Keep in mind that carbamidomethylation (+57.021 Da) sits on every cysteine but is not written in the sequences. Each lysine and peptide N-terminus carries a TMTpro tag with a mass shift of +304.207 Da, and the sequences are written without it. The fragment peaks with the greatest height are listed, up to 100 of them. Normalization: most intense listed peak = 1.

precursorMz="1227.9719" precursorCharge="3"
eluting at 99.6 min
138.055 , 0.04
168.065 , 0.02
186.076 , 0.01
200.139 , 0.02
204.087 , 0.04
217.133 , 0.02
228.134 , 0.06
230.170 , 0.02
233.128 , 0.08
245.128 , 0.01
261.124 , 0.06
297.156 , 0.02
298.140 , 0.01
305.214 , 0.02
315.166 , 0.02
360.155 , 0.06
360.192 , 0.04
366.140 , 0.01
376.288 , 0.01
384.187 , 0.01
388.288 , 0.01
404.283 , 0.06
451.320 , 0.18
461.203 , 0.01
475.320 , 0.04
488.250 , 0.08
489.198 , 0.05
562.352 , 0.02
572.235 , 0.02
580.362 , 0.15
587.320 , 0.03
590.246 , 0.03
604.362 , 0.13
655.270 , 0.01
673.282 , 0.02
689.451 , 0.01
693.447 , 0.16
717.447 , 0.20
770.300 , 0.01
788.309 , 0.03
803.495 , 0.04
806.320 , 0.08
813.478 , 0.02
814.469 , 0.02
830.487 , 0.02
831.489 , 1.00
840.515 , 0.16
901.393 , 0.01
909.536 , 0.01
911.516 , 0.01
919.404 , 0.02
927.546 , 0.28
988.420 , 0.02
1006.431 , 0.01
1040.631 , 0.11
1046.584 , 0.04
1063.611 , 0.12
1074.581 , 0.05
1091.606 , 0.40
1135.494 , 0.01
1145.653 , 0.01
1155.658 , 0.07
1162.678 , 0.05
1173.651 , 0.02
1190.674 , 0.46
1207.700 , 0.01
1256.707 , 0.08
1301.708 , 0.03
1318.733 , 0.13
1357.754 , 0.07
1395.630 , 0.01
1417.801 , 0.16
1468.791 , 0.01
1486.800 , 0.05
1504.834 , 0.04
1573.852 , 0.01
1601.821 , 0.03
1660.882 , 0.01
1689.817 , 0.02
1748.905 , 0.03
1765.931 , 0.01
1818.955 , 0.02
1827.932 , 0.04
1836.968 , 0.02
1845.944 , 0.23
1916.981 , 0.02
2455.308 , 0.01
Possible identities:
1. VAELNPYVQVSSSSAPFDETTDLSFLEK, probability 0.99
Elemental formula: C153[13C]14H259N33[15N]4O55
Protein match: Ubiquitin-like modifier activating enzyme 6 (Uba6, A0ABK0LTY5)
Location: 390-417
Organism: Rattus norvegicus
Residues whose order the peaks leave open: P6-Y7
Matched peaks:
831.489: b5
1190.674: b8
1091.606: b7
927.546: y5
1845.944: y13
717.447: b4
451.320: y1
1417.801: b10
840.515: y4
693.447: y3
580.362: y2
1318.733: b9
604.362: b3
1063.611: a7
1040.631: y6
233.128: internal PY-CO
1256.707: y8
488.250: internal LNPY
1155.658: y7
1357.754: y9
360.155: internal PFD
228.134: internal LN
404.283: b1
261.124: internal PY
489.198: internal PFDE
1162.678: a8
1486.800: y10
1074.581: b7-NH3
803.495: a5
360.192: internal PYV
475.320: b2
1827.932: y13-H2O
1504.834: b11
1601.821: y11
1301.708: b9-NH3
590.246: internal PFDET
1748.905: y12
587.320: internal PYVQV
1818.955: b15-H2O
217.133: internal PF-CO
1916.981: y14
305.214: intact tag
813.478: b5-H2O
297.156: internal QVS-H2O
1836.968: b15
562.352: y2-H2O
315.166: internal QVS
200.139: internal LN-CO
1173.651: b8-NH3
814.469: b5-NH3
245.128: internal PF
376.288: a1
689.451: a4
1468.791: y10-H2O
909.536: y5-H2O
911.516: b6-NH3
1660.882: b13-H2O
1573.852: b12-H2O
1765.931: b14

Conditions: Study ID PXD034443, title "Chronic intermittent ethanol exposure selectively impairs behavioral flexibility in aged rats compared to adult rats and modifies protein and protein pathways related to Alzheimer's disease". The origin of the sample is Rattus norvegicus. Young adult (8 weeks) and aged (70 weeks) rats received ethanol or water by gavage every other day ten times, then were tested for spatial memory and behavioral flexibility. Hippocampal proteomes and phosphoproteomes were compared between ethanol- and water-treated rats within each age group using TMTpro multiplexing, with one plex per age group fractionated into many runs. Conditions of this sample: material: hippocampus; time: young adult (8 weeks old at start); tmt mix: ethanol gavage and water gavage rats; fraction: 23. Protease used: trypsin. Measured on Q Exactive HF.